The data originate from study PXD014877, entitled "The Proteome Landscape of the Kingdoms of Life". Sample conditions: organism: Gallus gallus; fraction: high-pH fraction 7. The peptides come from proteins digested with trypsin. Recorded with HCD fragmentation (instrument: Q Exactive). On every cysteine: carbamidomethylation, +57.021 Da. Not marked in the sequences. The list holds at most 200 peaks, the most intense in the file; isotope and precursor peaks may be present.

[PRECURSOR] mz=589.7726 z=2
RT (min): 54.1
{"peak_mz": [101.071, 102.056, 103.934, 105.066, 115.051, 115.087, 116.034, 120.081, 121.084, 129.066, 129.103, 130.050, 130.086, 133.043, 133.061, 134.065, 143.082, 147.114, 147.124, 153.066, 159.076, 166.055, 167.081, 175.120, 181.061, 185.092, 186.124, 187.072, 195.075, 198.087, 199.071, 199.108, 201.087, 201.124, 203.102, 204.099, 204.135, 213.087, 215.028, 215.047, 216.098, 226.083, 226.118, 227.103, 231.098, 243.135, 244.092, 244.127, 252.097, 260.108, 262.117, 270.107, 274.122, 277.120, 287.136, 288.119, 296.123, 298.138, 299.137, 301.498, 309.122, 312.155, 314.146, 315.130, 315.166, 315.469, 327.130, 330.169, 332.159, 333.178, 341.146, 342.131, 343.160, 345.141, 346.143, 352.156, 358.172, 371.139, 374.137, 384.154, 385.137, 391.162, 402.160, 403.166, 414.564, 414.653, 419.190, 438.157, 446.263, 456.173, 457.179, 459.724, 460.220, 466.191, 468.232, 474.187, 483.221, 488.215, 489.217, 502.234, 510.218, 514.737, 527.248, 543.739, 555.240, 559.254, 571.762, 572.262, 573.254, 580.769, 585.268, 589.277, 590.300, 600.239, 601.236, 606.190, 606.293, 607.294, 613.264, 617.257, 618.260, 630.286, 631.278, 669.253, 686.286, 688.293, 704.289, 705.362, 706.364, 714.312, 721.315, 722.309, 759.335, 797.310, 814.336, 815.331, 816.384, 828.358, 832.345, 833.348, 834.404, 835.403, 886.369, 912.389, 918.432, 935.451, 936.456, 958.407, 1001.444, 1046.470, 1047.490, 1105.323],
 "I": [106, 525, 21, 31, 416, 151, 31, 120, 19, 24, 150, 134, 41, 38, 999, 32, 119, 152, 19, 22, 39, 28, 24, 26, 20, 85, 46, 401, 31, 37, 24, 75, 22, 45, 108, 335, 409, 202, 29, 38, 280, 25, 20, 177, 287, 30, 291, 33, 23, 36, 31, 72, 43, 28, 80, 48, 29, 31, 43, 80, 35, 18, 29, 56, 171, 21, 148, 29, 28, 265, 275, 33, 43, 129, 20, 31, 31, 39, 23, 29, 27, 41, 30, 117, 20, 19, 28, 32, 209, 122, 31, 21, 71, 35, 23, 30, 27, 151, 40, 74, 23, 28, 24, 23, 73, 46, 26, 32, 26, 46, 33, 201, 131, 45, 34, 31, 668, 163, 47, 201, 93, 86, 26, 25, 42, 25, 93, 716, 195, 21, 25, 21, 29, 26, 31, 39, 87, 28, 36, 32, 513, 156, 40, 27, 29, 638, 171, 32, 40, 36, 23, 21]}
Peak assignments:
147.114 y1
204.135 y2
333.178 y3
446.263 y4
606.293 y5
705.362 y6
834.404 y7
935.451 y8
468.232 y8^2+
115.051 b2
244.092 b3
345.141 b4
474.187 b5
573.254 b6
129.103 y1-18
130.086 y1-17
186.124 y2-18
315.166 y3-18
918.432 y8-17
226.083 b3-18
327.130 b4-18
456.173 b5-18
555.240 b6-18
828.358 b8-18
216.098 a3
580.769 precursor-18^2+
159.076 int. GE-28
187.072 int. GE
203.102 int. ET-28
213.087 int. ET-18
231.098 int. ET
243.135 int. LE
260.108 int. VC
270.107 int. GET-18
274.122 int. CL
288.119 int. GET
312.155 int. TEV-18
330.169 int. TEV
403.166 int. CLE
502.234 int. EVCL
102.056 Imm-E
133.043 Imm-C(cam)
346.143 b4 M+1
457.179 b5-18 M+1
607.294 y5 M+1
706.364 y6 M+1
835.403 y7 M+1
936.456 y8 M+1
Best match: GGETEVCLEGK
Reliability: 99%
Formula: C47H79N13O20S | Intensity explained: 57% | Cleavages seen: 9 of 10 | Protein: Activator of 90 kDa heat shock protein ATPase homolog 1 (AHSA1, E1C123) | Residues: 297-307 | Species: Gallus gallus | Observed mass: 1177.531 Da | Order not fixed by the main ion series: none